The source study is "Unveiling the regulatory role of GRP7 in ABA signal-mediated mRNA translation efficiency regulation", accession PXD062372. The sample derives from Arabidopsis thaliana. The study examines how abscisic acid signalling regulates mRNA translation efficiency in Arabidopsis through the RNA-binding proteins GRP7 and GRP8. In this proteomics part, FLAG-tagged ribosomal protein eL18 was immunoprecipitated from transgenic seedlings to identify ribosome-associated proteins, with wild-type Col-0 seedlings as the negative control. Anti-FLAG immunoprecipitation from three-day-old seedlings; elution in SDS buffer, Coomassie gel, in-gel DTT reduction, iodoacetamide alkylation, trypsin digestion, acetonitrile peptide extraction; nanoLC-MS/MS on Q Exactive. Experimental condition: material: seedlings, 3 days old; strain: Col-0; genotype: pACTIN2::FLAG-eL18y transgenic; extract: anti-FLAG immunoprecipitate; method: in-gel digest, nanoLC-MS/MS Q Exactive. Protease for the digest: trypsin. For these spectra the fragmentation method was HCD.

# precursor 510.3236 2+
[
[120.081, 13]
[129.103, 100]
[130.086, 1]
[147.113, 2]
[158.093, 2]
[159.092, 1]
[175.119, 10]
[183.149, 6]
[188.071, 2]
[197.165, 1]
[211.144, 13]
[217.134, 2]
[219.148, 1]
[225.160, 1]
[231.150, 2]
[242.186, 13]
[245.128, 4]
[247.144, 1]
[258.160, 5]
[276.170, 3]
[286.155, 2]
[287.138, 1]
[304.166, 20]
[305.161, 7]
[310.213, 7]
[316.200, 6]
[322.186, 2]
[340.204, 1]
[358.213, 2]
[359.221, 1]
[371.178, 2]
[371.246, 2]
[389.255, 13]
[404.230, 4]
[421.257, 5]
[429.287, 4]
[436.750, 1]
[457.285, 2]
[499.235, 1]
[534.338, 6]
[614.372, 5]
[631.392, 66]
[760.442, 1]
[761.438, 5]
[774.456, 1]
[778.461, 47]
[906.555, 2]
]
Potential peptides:
- IKFPLVFR (prob. 0.99)
Intensity explained: 61%
Cleavages seen: 7 of 7
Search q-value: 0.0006
Neutral mass: 1018.633 Da
Peak labels: 120.081 immonium F | 158.093 y1-NH3 | 175.119 y1 | 183.149 int. PL-CO | 211.144 int. PL | 217.134 int. FP-CO | 219.148 int. VF-CO | 225.160 b2-NH3 | 242.186 b2 | 245.128 int. FP | 247.144 int. VF | 276.170 int. KF | 305.161 y2-NH3 | 310.213 int. PLV | 316.200 y5++ | 322.186 y2 | 358.213 int. FPL | 371.246 b3-H2O | 389.255 b3 | 404.230 y3-NH3 | 421.257 y3 | 534.338 y4 | 631.392 y5 | 761.438 y6-NH3 | 778.461 y6 | 906.555 y7